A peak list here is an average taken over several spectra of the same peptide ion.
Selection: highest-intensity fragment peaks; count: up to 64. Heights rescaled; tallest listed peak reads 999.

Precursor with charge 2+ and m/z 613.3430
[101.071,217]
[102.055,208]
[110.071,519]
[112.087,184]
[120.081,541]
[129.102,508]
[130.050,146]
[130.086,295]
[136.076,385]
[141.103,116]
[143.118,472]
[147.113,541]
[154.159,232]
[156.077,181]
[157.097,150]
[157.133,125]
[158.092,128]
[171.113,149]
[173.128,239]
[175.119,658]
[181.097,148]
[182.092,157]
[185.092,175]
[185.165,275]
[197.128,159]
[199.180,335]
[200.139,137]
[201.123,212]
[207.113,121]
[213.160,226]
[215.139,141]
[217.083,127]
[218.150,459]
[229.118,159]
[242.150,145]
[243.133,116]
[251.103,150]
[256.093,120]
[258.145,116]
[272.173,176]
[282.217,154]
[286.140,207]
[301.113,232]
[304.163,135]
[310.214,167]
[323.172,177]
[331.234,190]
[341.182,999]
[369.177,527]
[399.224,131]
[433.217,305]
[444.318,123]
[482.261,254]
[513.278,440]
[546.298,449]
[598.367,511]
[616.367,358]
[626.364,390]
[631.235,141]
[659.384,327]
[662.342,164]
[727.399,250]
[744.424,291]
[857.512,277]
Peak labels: 101.071 = imm Q | 129.102 = y1-H2O | 130.086 = y1-NH3 | 147.113 = y1 | 200.139 = y2-H2O | 201.123 = y2-NH3 | 218.150 = y2 | 256.093 = b3 | 258.145 = internal SGI | 286.140 = internal GDL | 301.113 = internal QGD | 331.234 = y3 | 341.182 = a4 | 369.177 = b4 | 399.224 = internal GDLI | 444.318 = y4 | 482.261 = b5 | 616.367 = y6 | 727.399 = y7-NH3 | 744.424 = y7 | 857.512 = y8
Proposed sequence: E(pyro)SGIIQGDLIAK (firm)
Chemical formula: C54H92N14O18
Calculated monoisotopic mass: 1224.6714 Da
Share of listed intensity explained: 38%
Stretches of unproven order: E1-G3, G7-D8

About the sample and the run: Sample: Escherichia coli. The fragmentation method was HCD.